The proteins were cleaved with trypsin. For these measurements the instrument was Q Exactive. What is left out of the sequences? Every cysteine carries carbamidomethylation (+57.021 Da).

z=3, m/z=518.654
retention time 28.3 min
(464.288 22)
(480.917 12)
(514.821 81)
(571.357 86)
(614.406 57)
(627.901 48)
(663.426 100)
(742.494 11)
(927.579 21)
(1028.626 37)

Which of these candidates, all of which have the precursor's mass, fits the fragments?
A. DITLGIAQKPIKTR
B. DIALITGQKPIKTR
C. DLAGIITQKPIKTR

DIALITGQKPIKTR, option B. Matched fragment ions of the b and y series: 3 for A, 9 for B and 4 for C.

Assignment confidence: 0.99
Ions assigned:
663.43  y12(2+)
571.36  y10(2+)
514.82  y9(2+)
614.41  y5
627.90  y11(2+)
1028.63  y9
464.29  y8(2+)
927.58  y8
742.49  y6